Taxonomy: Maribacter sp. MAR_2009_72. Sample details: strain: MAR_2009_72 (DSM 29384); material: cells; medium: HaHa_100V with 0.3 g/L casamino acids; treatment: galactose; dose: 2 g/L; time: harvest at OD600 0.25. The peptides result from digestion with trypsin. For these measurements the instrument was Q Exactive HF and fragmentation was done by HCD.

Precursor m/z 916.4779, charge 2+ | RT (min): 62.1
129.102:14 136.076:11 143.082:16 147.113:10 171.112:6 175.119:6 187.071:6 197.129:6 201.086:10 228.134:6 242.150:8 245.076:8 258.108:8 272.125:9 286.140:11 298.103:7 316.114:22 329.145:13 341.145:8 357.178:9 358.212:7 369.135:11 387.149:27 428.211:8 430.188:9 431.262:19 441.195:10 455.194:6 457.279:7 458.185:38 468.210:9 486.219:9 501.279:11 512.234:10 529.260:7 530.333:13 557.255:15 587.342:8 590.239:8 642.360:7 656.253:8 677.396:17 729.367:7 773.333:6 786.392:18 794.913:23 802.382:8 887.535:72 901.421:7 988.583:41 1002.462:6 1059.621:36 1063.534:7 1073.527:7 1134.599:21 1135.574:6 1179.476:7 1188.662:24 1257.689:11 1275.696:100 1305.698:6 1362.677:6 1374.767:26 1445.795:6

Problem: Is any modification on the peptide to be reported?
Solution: No reportable modification.

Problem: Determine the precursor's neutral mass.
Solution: 1830.941 Da. Working: subtract the proton mass 1.00728 from the m/z, then multiply by 2.

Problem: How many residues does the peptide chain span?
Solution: Length: 18 residues.

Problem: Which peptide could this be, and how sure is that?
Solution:
1. AAEDAVSEATPIFVNAVK (99%)

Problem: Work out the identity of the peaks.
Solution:
- 147.113: y1 +K
- 431.262: y4 +NAV
- 530.333: y5 +V
- 677.396: y6 +F
- 887.535: y8 +PI
- 988.583: y9 +T
- 1059.621: y10 +A
- 1188.662: y11 +E
- 1275.696: y12 +S
- 1374.767: y13 +V
- 1445.795: y14 +A
- 143.082: b2 +AA
- 272.125: b3 +E
- 387.149: b4 +D
- 458.185: b5 +A
- 557.255: b6 +V
- 773.333: b8 +SE
- 129.102: y1-H2O
- 1257.689: y12-H2O
- 529.260: a6
- 171.112: int AV
- 187.071: int DA
- 201.086: int AE
- 245.076: int ED
- 286.140: int DAV
- 298.103: int AED-H2O
- 316.114: int AED
- 358.212: int PIF
- 457.279: int PIFV
- 642.360: int PIFVNA